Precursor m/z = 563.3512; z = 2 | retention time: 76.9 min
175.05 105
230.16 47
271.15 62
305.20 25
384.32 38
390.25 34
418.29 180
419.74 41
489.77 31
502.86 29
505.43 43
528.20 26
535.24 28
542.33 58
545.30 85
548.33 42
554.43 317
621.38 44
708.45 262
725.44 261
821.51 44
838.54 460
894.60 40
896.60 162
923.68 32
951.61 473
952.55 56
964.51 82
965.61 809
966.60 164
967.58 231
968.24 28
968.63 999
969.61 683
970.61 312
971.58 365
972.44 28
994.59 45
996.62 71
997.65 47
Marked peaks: 175.05: y1 +R; 621.38: y5; 708.45: y6 +S; 418.29: b1 +[TMTpro]-L; 505.43: b2 +S; 725.44: b4 +GY; 838.54: b5 +L; 951.61: b6 +L; 271.15: y2-NH3; 384.32: y3-NH3; 821.51: b5-NH3; 390.25: a1; 923.68: a6; 554.43: parent-H2O^2+; 952.55: b6 M+1
Interpretation: [TMTpro]-LSGYLLR (confidence 99%)
Modified residues: a TMTpro tag on the N-terminus; Calculated mass: 1124.6878 Da; Precursor error: +0.0 ppm; Matched intensity: 35%; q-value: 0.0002; Observed mass: 1124.688 Da

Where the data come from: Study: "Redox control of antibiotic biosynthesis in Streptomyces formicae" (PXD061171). Biological source: Streptomyces formicae. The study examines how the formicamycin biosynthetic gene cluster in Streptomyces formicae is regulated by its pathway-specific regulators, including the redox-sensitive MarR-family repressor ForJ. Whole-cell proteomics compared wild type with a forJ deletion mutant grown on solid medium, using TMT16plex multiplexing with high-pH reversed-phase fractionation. The sample: material: whole-cell biomass; medium: SFM agar; time: 5 days growth. Protease: trypsin. The peptide ions were fragmented by CID; the mass spectrometer was Orbitrap Eclipse. The fragment scans are low resolution (about ±0.5 m/z).